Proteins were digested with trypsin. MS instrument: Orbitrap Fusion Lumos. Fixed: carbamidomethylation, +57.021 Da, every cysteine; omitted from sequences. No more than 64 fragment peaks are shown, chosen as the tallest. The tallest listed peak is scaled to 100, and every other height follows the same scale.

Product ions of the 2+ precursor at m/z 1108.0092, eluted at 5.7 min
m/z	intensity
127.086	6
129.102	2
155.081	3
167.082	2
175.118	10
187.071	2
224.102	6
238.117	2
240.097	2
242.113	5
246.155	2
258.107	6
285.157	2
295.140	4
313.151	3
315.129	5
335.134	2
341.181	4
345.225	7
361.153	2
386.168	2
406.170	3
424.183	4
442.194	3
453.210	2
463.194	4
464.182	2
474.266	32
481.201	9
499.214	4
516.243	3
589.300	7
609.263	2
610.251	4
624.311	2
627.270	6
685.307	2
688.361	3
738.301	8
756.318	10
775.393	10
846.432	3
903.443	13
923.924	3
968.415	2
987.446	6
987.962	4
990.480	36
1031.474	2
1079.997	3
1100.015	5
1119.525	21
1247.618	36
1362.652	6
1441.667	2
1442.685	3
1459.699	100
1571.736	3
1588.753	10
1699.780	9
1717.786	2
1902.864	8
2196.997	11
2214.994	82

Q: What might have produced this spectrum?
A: GPSAGEQEPDKESGASVDEVAR (0.98)

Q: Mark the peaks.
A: a2 = 127.086; b2 = 155.081; y1 = 175.118; GE internal = 187.071; b3-H2O = 224.102; EQ-H2O internal = 240.097; b3 = 242.113; y2 = 246.155; EQ internal = 258.107; a4 = 285.157; b4-H2O = 295.140; b4 = 313.151; GEQ internal = 315.129; PDK internal = 341.181; y3 = 345.225; AGEQ internal = 386.168; PSAGE internal = 442.194; y4 = 474.266; b6-H2O = 481.201; b6 = 499.214; y5 = 589.300; b7-H2O = 609.263; b7-NH3 = 610.251; y12(2+) = 624.311; b7 = 627.270; b14(2+) = 685.307; y6 = 688.361; b8-H2O = 738.301; b8 = 756.318; y7 = 775.393; y8 = 846.432; y9 = 903.443; y19(2+) = 987.446; y10 = 990.480; y11 = 1119.525; y12 = 1247.618; y13 = 1362.652; y14-H2O = 1441.667; y14-NH3 = 1442.685; y14 = 1459.699; y15-NH3 = 1571.736; y15 = 1588.753; y16-NH3 = 1699.780; y18 = 1902.864; prec = 2214.994

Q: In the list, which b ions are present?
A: b2, b3, b4, b6, b7, b8 and b14.

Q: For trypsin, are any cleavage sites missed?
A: Cleavage was missed after K11, for a total of 1.